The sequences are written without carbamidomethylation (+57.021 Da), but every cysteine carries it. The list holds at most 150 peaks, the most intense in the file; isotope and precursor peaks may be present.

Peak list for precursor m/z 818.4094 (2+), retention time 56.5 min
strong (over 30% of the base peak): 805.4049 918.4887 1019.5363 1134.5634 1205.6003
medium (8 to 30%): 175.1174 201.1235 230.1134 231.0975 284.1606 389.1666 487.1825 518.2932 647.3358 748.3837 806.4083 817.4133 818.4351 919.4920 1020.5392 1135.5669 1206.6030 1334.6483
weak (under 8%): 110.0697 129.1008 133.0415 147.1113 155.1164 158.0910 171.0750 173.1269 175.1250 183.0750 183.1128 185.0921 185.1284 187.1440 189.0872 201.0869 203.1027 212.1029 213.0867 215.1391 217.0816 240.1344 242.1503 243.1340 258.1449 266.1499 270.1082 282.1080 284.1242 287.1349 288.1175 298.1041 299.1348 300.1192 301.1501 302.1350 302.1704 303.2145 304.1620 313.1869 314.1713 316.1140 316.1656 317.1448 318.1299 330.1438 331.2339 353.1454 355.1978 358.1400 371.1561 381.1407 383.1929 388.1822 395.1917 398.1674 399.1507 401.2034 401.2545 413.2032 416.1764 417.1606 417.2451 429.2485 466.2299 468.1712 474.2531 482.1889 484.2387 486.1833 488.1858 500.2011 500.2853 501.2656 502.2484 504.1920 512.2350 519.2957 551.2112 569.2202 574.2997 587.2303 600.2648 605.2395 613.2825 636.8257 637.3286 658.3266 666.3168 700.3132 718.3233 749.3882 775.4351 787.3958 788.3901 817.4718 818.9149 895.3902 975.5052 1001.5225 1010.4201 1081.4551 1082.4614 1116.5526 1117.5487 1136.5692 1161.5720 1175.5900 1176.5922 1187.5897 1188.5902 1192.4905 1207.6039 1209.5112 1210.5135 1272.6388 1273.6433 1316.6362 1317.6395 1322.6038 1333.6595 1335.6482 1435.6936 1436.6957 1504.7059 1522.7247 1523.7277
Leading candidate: ISTQ(deam)ADTIGTETLER
P(correct): 0.99
Molecular formula: C67H114N18O29
Precursor error: +2.6 ppm
Share of listed intensity explained: 71%
Backbone bonds with an ion: 14 of 14
Protein: Hemoglobin subunit zeta (HBZ, P02008)
Location: 18-32
Protein's organism: Homo sapiens
Order not fixed by the main ion series: none
Peak labels:
805.4049,y7+
1134.5634,y10+
1205.6003,y11+
1019.5363,y9+
918.4887,y8+
806.4083,y7+ isotope
1206.6030,y11+ isotope
175.1174,y1+
1135.5669,y10+ isotope
284.1606,b3-H2O+
1020.5392,y9+ isotope
518.2932,y4+
201.1235,b2+
1334.6483,y12+
748.3837,y6+
231.0975,TQ(deam) internal
919.4920,y8+ isotope
389.1666,STQ(deam)A internal
647.3358,y5+
1435.6936,y13+
1522.7247,y14+
1116.5526,y10-H2O+
173.1269,a2+
243.1340,LE internal
183.1128,b2-H2O+
300.1192,STQ(deam)-H2O internal
171.0750,ST-H2O internal
1187.5897,y11-H2O+
417.1606,TQ(deam)AD internal
203.1027,TQ(deam)-CO internal
215.1391,TI internal
484.2387,b5-H2O+
189.0872,ST internal
787.3958,y7-H2O+
302.1350,TQ(deam)A internal
1335.6482,y12+ isotope
1316.6362,y12-H2O+
417.2451,y3+
304.1620,y2+
318.1299,STQ(deam) internal
288.1175,ADT internal
1117.5487,y10-H2O+ isotope
213.0867,TQ(deam)-H2O internal
1188.5902,y11-H2O+ isotope
700.3132,b7-H2O+
1436.6957,y13+ isotope
1001.5225,y9-H2O+
270.1082,ADT-H2O internal
284.1242,TQ(deam)A-H2O internal
413.2032,b4-H2O+
401.2034,ADTI internal
1317.6395,y12-H2O+ isotope
316.1140,Q(deam)AD internal
287.1349,y2-NH3+
1523.7277,y14+ isotope
158.0910,y1-NH3+
302.1704,b3+
501.2656,y4-NH3+
217.0816,DT internal
1207.6039,y11+ 2nd isotope
502.2484,b5+
519.2957,y4+ isotope
500.2853,y4-H2O+
201.0869,Q(deam)A internal
749.3882,y6+ isotope
1136.5692,y10+ 2nd isotope
1504.7059,y14-H2O+
187.1440,TI-CO internal
474.2531,a5+
718.3233,b7+

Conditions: Organism(s): Homo sapiens. Sample details: clinical group: histologically normal; time: fetal; material: placenta; extract: basic reversed-phase peptide fractionation; method: basic reversed-phase fractionation, LTQ Orbitrap Elite; fraction: 23. The peptides result from digestion with trypsin. Fragmentation type: HCD.